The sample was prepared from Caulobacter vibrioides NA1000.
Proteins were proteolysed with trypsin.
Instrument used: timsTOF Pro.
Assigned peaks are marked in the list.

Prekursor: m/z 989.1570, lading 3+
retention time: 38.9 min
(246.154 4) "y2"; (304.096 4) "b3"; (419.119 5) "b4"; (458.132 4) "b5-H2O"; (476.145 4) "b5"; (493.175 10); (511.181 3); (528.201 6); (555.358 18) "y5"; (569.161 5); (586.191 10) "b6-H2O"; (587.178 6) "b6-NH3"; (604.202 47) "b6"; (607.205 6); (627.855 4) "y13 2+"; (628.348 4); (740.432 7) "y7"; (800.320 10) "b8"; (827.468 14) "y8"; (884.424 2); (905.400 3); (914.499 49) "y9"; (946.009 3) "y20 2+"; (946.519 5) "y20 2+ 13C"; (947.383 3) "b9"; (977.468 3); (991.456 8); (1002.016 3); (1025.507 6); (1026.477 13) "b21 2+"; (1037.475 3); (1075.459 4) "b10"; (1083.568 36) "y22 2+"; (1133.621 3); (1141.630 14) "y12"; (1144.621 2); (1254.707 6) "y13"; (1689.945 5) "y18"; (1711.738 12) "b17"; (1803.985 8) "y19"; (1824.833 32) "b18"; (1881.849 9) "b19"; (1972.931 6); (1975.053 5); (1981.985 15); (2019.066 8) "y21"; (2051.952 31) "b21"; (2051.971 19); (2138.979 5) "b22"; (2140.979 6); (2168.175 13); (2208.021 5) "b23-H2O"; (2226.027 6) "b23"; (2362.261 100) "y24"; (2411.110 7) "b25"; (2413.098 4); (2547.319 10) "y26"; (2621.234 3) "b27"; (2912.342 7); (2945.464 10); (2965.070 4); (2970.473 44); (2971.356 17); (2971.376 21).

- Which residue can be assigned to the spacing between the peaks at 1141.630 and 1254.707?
  Delta = 113.077; match: leucine or isoleucine (L/I) (residue mass 113.084).

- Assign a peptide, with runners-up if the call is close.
  MGDDGQPVFQSNHAGGILGGISSGQPIVAR 0.99

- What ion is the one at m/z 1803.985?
  The peak at m/z 1803.985 comes from y19, that is, the last 19 residues (NHAGGILGGISSGQPIVAR), charge 1+.